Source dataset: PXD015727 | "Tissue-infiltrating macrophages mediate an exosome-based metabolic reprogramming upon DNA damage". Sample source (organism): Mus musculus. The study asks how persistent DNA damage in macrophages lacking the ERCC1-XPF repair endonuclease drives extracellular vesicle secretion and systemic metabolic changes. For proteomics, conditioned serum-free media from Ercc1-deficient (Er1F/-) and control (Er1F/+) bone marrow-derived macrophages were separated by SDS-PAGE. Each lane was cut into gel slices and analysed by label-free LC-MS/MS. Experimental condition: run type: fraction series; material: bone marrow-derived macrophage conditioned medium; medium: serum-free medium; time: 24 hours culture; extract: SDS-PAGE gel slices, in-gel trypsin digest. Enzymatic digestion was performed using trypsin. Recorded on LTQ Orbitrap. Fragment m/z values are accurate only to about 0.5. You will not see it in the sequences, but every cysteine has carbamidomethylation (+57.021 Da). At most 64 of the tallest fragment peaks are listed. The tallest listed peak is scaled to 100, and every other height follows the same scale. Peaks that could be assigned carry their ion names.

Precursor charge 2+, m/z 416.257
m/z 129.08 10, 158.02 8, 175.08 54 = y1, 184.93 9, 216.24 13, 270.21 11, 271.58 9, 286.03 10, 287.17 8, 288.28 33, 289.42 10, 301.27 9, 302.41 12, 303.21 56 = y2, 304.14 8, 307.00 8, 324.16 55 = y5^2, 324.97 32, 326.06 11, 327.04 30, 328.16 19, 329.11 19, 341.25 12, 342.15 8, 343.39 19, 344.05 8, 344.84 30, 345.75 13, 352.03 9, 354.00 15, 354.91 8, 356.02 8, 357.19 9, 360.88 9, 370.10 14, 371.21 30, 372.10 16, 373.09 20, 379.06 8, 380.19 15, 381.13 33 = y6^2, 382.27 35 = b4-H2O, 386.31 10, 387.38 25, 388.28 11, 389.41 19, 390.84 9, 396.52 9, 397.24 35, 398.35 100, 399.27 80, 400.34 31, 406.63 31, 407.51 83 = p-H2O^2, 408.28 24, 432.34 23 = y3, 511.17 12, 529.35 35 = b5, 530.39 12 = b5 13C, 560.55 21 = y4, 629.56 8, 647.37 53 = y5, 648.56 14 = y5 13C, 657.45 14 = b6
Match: ALSKEKR - 99%
Chemical formula: C35H66N12O11
Share of listed intensity explained: 35%
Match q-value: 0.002
Species: Mus musculus
Precursor neutral mass: 830.499 Da